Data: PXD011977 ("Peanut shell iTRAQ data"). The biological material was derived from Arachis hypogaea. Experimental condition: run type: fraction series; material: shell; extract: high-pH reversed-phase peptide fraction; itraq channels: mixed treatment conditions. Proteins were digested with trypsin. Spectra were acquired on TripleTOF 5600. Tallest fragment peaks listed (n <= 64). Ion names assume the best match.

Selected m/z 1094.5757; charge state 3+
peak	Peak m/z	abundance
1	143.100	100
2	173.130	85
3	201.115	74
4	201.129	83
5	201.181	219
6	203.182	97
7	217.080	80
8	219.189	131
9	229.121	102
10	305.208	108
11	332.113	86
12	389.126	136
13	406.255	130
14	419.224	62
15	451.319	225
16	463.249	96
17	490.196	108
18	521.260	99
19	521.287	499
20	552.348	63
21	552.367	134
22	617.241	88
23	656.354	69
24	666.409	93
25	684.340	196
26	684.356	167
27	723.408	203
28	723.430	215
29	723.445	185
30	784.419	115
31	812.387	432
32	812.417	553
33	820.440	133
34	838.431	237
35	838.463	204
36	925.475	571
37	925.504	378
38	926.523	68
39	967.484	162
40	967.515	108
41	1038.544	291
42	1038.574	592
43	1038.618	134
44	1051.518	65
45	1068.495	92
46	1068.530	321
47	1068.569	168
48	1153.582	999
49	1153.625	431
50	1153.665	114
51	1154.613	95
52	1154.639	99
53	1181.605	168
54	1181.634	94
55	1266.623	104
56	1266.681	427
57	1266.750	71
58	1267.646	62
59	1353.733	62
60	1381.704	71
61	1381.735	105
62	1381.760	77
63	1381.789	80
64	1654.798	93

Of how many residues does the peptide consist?
Residues: 24.

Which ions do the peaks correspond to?
451.32 -> y1 +K[+304.2054], 552.37 -> y2 +T, 666.41 -> y3 +N, 723.43 -> y4 +G, 838.46 -> y5 +N[+0.9840], 967.52 -> y6 +E, 1068.53 -> y7 +T, 1181.63 -> y8 +L, 1381.76 -> y10 +SL, 406.26 -> b1 +[+304.2054]-T, 521.29 -> b2 +D, 684.36 -> b3 +Y, 812.42 -> b4 +Q, 925.50 -> b5 +L, 1038.57 -> b6 +I, 1153.63 -> b7 +D, 1266.68 -> b8 +I, 1353.73 -> b9 +S, 1654.80 -> b12 +EDG, 820.44 -> y5-H2O, 1051.52 -> y7-NH3, 656.35 -> a3, 784.42 -> a4, 217.08 -> SE internal, 229.12 -> ID internal

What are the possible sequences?
[+304.2054]-TDYQLIDISEDGFVSLLTEN[+0.9840]GNTK[+304.2054]
Estimated probability: 99%
Close rivals: none found

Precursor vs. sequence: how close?
The calculated m/z equals 1094.5677; accordingly, the error equals +7.3 ppm.

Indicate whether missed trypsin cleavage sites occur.
There are none.